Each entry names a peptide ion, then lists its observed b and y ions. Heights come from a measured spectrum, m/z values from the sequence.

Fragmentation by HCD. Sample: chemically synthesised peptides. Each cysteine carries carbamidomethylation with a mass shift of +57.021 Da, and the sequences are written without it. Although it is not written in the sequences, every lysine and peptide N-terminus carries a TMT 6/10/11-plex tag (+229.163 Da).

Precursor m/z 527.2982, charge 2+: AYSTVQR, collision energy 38
175.119 100 y1
301.207 24 b1
303.178 8 y2
464.271 18 b2
551.303 17 b3
590.326 13 y5
652.350 59 b4
751.419 44 b5
753.389 24 y6
879.477 18 b6

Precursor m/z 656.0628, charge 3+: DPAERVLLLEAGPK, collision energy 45
237.168 7 y2^2
265.679 1 y3^2
345.197 100 b1
376.276 28 y1
399.719 19 b5^2
442.250 7 b2
449.253 5 b6^2
473.328 32 y2
505.795 8 b7^2
513.287 22 b3
530.350 29 y3
562.337 8 b8^2
601.387 26 y4
618.879 5 b9^2
642.330 11 b4
662.929 3 y10^2
683.401 9 b10^2
718.919 2 b11^2
730.430 10 y5
747.430 3 b12^2
798.431 1 b5
811.496 21 y13^2
843.514 8 y6
956.598 3 y7
1010.583 1 b7
1069.682 2 y8
1123.667 2 b8
1365.794 2 b10
1493.853 1 b12

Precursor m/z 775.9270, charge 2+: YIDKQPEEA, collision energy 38
219.098 2 y2
348.140 3 y3
393.234 70 b1
445.193 22 y4
489.805 36 b4^2
506.318 26 b2
553.834 100 b5^2
573.251 1 y5
602.361 10 b6^2
621.345 91 b3
666.882 58 b7^2
731.403 39 b8^2
930.509 30 y6
978.602 7 b4
1045.536 11 y7
1106.661 10 b5
1158.620 12 y8

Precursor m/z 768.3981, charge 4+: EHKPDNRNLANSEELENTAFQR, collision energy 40
175.119 68 y1
303.178 15 y2
359.213 32 b1
427.268 34 b3^2
433.212 19 y7^2
445.923 6 b7^3
450.246 28 y3
483.937 7 b8^3
496.272 20 b2
521.283 41 y4
521.632 4 b9^3
533.308 74 b5^2
545.311 5 b10^3
583.325 29 b11^3
590.330 7 b6^2
612.336 16 b12^3
622.331 42 y5
655.350 56 b13^3
698.364 59 b14^3
719.334 17 y12^2
725.402 47 b8^2
736.059 17 b15^3
736.374 100 y6
779.073 15 b16^3
817.087 6 b17^3
853.530 20 b3
865.416 64 y7
874.484 14 b11^2
918.000 7 b12^2
966.158 7 b21^3
978.500 43 y8
982.521 37 b13^2
1003.488 38 y17^2
1047.042 38 b14^2
1065.609 22 b5
1107.543 25 y9
1109.528 18 y19^2
1236.585 15 y10
1323.618 10 y11
1437.661 7 y12

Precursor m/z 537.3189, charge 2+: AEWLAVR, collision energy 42
175.119 100 y1
274.187 7 y2
301.207 19 b1
345.224 10 y3
430.250 61 b2
458.309 7 y4
616.329 74 b3
644.388 22 y5
729.413 47 b4
773.430 9 y6
800.450 32 b5

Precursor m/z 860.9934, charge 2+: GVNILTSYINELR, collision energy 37
175.119 82 y1
287.192 62 b1
288.203 96 y2
386.260 47 b2
417.246 8 y3
500.303 100 b3
531.289 10 y4
613.387 77 b4
644.373 9 y5
717.901 3 y12^2
726.471 50 b5
807.436 10 y6
827.519 27 b6
894.468 19 y7
914.551 29 b7
995.516 32 y8
1077.614 21 b8
1108.600 39 y9
1190.698 11 b9
1221.684 14 y10
1304.741 7 b10
1335.727 28 y11
1433.784 10 b11
1434.795 13 y12
1546.868 9 b12

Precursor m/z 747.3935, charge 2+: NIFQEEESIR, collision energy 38
175.119 82 y1
288.203 12 y2
344.213 100 b1
375.235 45 y3
457.297 63 b2
504.278 34 y4
604.366 48 b3
633.320 34 y5
732.424 46 b4
762.363 12 y6
861.467 34 b5
890.421 12 y7
990.509 22 b6
1037.490 30 y8
1119.552 14 b7
1150.574 14 y9
1206.584 11 b8